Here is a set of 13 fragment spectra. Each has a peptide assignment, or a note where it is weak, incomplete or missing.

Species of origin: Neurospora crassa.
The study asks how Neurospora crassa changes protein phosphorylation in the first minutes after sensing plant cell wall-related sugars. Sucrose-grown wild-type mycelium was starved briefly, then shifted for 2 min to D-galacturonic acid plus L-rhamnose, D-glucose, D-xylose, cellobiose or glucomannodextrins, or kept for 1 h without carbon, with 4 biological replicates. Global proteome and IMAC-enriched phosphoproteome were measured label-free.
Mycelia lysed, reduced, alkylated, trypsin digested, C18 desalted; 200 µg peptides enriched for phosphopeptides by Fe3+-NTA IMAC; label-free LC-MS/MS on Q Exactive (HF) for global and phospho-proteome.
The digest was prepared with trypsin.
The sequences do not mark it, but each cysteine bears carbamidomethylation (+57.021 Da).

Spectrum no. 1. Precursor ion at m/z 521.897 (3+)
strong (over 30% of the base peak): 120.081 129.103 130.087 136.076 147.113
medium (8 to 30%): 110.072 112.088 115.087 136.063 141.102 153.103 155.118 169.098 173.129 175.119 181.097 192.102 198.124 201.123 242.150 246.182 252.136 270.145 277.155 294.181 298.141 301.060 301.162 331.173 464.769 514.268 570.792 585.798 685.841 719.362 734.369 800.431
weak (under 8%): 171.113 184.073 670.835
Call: ISSISDM[Oxidation]SY[Phospho]LSHK
Assignment confidence: doubtful, 20%
Other candidates: ISS[Phospho]ISDM[Oxidation]SYLSHK (doubtful, 15%); ISSISDM[Oxidation]SYLS[Phospho]HK (doubtful, 10%); ISSISDM[Oxidation]S[Phospho]YLSHK (doubtful, 10%); anything else (tentative, 45%)
The doubt is over which residue is modified.
Peak assignments (first sequence): imm(H) (110.072); y1-H2O (129.103); y1-NH3 (130.087); imm(Y) (136.076); y1 (147.113); a2 (173.129); b2 (201.123); b3-H2O (270.145)

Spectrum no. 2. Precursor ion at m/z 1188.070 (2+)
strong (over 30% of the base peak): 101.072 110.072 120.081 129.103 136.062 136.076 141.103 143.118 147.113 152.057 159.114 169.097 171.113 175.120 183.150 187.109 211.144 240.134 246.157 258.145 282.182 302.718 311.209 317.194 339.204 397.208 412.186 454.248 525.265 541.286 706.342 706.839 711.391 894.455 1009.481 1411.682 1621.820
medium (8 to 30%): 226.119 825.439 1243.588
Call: GLSVLDAPLPASFDS[Phospho]NGISHAAR
Assignment confidence: confident, 99%
Peak assignments: imm(H) (110.072); imm(F) (120.081); internal AP-CO (141.103); a2 (143.118); internal SV-CO (159.114); internal AP (169.097); b2 (171.113); y1 (175.120); internal PL-CO (183.150); internal SV (187.109); internal PL (211.144); b3-H2O (240.134); y2 (246.157); b3 (258.145); internal APL (282.182); y3 (317.194); b4-H2O (339.204); internal LDAP (397.208); y4 (454.248); y5 (541.286); y14-H3PO4++ (706.342); y14-H3PO4++ isotope (706.839); y7 (711.391); y8 (825.439); y9-H3PO4 (894.455); y10-H3PO4 (1009.481); y12-H3PO4 (1243.588); y14-H3PO4 (1411.682); y16-H3PO4 (1621.820)

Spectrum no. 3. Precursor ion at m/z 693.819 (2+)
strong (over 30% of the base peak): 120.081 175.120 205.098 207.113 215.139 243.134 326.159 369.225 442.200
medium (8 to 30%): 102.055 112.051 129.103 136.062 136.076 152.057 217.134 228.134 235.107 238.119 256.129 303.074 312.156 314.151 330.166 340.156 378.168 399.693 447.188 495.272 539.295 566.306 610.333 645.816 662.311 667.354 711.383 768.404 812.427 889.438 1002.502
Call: LESFTTATS[Phospho]PPR
Assignment confidence: fairly confident, 85%
Other candidates: LESFTTAT[Phospho]SPPR (doubtful, 15%)
The doubt is over which residue is modified.
Peak assignments (first sequence): imm(E) (102.055); imm(F) (120.081); y1 (175.120); internal SF-CO (207.113); a2 (215.139); internal SF (235.107); b2 (243.134); b3-H2O (312.156); b3 (330.166); y3 (369.225); y8-NH3++ (447.188); y5-H3PO4 (539.295); y6-H3PO4 (610.333); y7-H3PO4 (711.383); y8-H3PO4 (812.427)

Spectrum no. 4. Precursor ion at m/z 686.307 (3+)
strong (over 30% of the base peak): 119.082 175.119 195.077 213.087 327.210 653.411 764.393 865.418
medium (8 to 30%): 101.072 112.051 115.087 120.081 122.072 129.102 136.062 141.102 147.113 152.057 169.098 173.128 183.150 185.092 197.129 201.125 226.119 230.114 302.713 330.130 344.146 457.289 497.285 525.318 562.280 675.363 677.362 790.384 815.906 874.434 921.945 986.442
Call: TQSGRPS[Phospho]LGSTDDLQQMR
Assignment confidence: doubtful, 35%
Other candidates: TQS[Phospho]GRPSLGSTDDLQQMR (doubtful, 20%); TQSGRPSLGS[Phospho]TDDLQQMR (doubtful, 20%); TQSGRPSLGST[Phospho]DDLQQMR (doubtful, 10%)
The doubt is over which residue is modified.
Peak assignments (first sequence): imm(Q) (101.072); y1 (175.119); b2-NH3 (213.087); b2 (230.114); internal DDL (344.146); y4 (562.280); y5 (675.363); y6 (790.384); y16-H3PO4++ (865.418)

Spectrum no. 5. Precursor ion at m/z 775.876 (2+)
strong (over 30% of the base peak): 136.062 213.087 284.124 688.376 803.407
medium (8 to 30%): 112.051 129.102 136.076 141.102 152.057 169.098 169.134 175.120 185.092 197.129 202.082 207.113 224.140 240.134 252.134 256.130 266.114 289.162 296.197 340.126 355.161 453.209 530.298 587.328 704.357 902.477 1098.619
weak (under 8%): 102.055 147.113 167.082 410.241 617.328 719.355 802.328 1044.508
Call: DPAAPVVVSSNS[Phospho]VTK
Assignment confidence: tentative, 50%
Other candidates: DPAAPVVVSSNSVT[Phospho]K (doubtful, 30%); DPAAPVVVSS[Phospho]NSVTK (doubtful, 10%); DPAAPVVVS[Phospho]SNSVTK (doubtful, 5%)
The doubt is over which residue is modified.
Peak assignments (first sequence): y1-H2O (129.102); internal PA-CO (141.102); y1 (147.113); internal PA (169.098); internal PV-CO (169.134); a2 (185.092); internal PV (197.129); internal SN (202.082); b2 (213.087); internal PAA (240.134); a3 (256.130); b3-H2O (266.114); b3 (284.124); internal PVV (296.197); b4 (355.161); y5-H3PO4 (530.298); y6-H3PO4 (617.328); y7-H3PO4 (704.357); y7 (802.328); y11-H3PO4 (1098.619)

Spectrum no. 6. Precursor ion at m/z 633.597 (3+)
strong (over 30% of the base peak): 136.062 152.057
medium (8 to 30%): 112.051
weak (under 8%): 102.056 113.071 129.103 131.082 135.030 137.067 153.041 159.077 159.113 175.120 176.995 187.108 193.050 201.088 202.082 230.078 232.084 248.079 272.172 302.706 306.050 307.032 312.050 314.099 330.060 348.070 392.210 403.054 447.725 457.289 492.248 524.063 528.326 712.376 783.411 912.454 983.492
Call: ASNDDESVAEAS[Phospho]DAGKPR
Assignment confidence: confident, 99%
Peak assignments: imm(E) (102.056); a2 (131.082); b2 (159.077); y1 (175.120); y2 (272.172); y8-H3PO4++ (392.210); y4 (457.289); y10-H3PO4++ (492.248); y5 (528.326); y7-H3PO4 (712.376); y8-H3PO4 (783.411); y9-H3PO4 (912.454); y10-H3PO4 (983.492)

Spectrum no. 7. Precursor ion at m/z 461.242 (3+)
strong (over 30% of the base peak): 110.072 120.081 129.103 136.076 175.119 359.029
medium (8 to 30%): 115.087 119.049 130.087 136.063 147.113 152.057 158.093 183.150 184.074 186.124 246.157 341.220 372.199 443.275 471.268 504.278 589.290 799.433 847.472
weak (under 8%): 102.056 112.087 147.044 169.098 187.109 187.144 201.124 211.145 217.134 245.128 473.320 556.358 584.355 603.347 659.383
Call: YGEGKPFVTLDR
Assignment confidence: fairly confident, 90%
Peak assignments: imm(E) (102.056); imm(R-NH3) (112.087); imm(F) (120.081); imm(Y) (136.076); y1-NH3 (158.093); y1 (175.119); y4 (504.278); y5 (603.347); y7 (847.472)

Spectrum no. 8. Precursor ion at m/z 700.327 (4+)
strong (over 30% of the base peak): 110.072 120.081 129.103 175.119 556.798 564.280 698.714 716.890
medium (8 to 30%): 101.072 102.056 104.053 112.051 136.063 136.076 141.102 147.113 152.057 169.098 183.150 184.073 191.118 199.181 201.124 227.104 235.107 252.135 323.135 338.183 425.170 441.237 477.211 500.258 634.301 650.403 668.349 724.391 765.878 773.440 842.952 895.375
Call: RLS[Phospho]VGFRPLPPDDIMESEDPEYR
Assignment confidence: fairly confident, 90%
Peak assignments: imm(E) (102.056); imm(M) (104.053); imm(F) (120.081); imm(Y) (136.076); y1 (175.119); internal PE (227.104); y2 (338.183); internal PPDD (425.170); y4 (564.280); b13-H3PO4++ (716.890); b13++ (765.878); y7 (895.375)

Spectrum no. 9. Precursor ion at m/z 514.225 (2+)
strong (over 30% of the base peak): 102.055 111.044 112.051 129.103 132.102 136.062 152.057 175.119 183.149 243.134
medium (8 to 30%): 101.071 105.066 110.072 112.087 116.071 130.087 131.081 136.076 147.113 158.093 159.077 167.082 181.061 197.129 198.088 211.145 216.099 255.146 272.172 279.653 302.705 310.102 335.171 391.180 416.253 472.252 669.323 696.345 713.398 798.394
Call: TGKNAS[Phospho]QEL
Assignment confidence: fairly confident, 90%
Peak assignments: imm(Q) (101.071); imm(E) (102.055); a2 (131.081); y1 (132.102); b2 (159.077); y2-H2O (243.134); b7-H3PO4++ (335.171); b5 (472.252); b7-H3PO4 (669.323)

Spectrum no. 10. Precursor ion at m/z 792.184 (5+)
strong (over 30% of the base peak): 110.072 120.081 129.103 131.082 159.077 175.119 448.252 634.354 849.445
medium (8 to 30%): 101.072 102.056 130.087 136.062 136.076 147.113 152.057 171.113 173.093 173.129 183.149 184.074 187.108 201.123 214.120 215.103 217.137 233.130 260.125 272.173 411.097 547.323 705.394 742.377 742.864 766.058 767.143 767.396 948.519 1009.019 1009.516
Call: SATPYGQNHAGS[Phospho]AIPRPVLETQHAATGSEVGSASVSVSR
Assignment confidence: doubtful, 35%
Other candidates: SATPYGQNHAGSAIPRPVLETQHAATGS[Phospho]EVGSASVSVSR (doubtful, 5%); SATPYGQNHAGSAIPRPVLET[Phospho]QHAATGSEVGSASVSVSR (doubtful, 5%); SATPYGQNHAGSAIPRPVLETQHAAT[Phospho]GSEVGSASVSVSR (doubtful, 5%); anything else (tentative, 50%)
The doubt is over which residue is modified.
Peak assignments (first sequence): imm(Q) (101.072); imm(E) (102.056); imm(H) (110.072); a2 (131.082); imm(Y) (136.076); b2 (159.077); internal AT (173.093); y1 (175.119); internal SV (187.108); b3 (260.125); y4 (448.252); y5 (547.323); y6 (634.354); y7 (705.394); y9 (849.445); y10 (948.519)

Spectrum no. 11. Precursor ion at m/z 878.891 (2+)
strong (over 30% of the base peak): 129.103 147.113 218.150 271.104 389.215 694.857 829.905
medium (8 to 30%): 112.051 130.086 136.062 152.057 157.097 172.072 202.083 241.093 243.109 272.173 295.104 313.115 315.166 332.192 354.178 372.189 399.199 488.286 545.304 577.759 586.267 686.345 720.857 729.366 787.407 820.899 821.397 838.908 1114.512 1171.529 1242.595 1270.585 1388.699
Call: SNS[Phospho]PSRFNGGQGVGNAK
Assignment confidence: confident, 99%
Peak assignments: y1-H2O (129.103); y1-NH3 (130.086); y1 (147.113); internal GV (157.097); internal NG (172.072); b2 (202.083); y2 (218.150); internal GGQ (243.109); b3-H3PO4 (271.104); y3-NH3 (315.166); y3 (332.192); y4-NH3 (372.189); y4 (389.215); y5 (488.286); y6 (545.304); b12-H3PO4++ (586.267); y14-NH3++ (686.345); y14++ (694.857); y15-H3PO4++ (729.366); y9 (787.407); precursor-H3PO4++ (829.905); b11-H3PO4 (1114.512); b12-H3PO4 (1171.529); b13-H3PO4 (1270.585); y14 (1388.699)

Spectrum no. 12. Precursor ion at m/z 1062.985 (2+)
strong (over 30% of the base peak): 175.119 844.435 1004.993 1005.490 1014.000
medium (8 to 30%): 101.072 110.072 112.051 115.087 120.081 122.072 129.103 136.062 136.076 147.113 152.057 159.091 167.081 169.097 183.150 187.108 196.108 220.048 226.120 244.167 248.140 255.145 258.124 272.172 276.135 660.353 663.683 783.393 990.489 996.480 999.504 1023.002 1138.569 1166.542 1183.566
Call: QFWPSSRPQS[Phospho]PSPSGFPR
Assignment confidence: fairly confident, 85%
Other candidates: anything else (doubtful, 15%)
Peak assignments: a1 (101.072); imm(F) (120.081); imm(W) (159.091); y1 (175.119); internal PQ (226.120); a2 (248.140); y2-NH3 (255.145); b2-H2O (258.124); y2 (272.172); b2 (276.135); y6 (660.353); y15-H3PO4++ (783.393); y8 (844.435); precursor-H3PO4++ (1014.000); y11-H3PO4 (1138.569); b10-H3PO4 (1183.566)

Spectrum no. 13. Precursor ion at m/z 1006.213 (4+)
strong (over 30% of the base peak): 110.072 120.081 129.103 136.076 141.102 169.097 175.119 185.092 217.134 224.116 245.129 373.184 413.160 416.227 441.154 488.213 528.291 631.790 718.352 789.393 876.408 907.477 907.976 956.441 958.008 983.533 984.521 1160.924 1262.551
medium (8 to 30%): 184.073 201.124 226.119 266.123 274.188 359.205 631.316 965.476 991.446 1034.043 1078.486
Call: APPQAENPRPT[Phospho]LVAGNSYLTDPFQDPSSDSASSQGPSR
Assignment confidence: tentative, 40%
Other candidates: APPQAENPRPTLVAGNS[Phospho]YLTDPFQDPSSDSASSQGPSR (doubtful, 30%); APPQAENPRPTLVAGNSYLT[Phospho]DPFQDPSSDSASSQGPSR (doubtful, 10%); anything else (doubtful, 20%)
The doubt is over which residue is modified.
Peak assignments (first sequence): imm(F) (120.081); imm(Y) (136.076); a2 (141.102); b2 (169.097); y1 (175.119); internal PS (185.092); internal PQ (226.119); y2-NH3 (245.129); y3 (359.205); y4 (416.227); internal DPFQ (488.213); y6 (631.316); y13++ (631.790); y7 (718.352); y8 (789.393); y9 (876.408); y10 (991.446); y11 (1078.486); y13 (1262.551)